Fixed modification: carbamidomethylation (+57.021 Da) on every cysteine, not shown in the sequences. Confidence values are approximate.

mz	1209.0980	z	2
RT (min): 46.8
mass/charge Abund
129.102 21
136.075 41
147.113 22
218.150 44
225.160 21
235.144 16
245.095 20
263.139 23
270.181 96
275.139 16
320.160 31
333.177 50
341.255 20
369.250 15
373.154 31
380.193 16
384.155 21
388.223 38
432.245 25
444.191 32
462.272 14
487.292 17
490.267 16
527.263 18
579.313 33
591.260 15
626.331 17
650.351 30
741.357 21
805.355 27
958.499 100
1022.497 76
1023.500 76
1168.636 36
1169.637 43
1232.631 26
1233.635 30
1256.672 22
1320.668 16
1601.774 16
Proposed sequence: VGIVYGYANCSPLPM[+15.9949]QAFVDAK isolated at M+1
Posterior probability: 0.30
Precursor neutral mass: 2416.181 Da (M+1 peak)
Marked peaks: a2 = 129.102, immonium Y = 136.075, y1 = 147.113, y2 = 218.150, b3 = 270.181, internal VYG = 320.160, y3 = 333.177, a4 = 341.255, b4 = 369.250, internal PM[+15.9949]Q = 373.154, internal YGY = 384.155, y4 = 432.245, internal PM[+15.9949]QA = 444.191, y5 = 579.313, internal PM[+15.9949]QAF = 591.260, y6 = 650.351, y9-CH4SO = 958.499, y9 = 1022.497, y9 13C = 1023.500, y11-CH4SO = 1168.636, y11-CH4SO 13C = 1169.637, y11 = 1232.631, y11 13C = 1233.635

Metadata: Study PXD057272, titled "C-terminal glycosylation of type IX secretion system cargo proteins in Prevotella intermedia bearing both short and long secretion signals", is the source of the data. The origin of the sample is Prevotella intermedia ATCC 25611 = DSM 20706. enzyme=trypsin. Instrument | Orbitrap Fusion Lumos.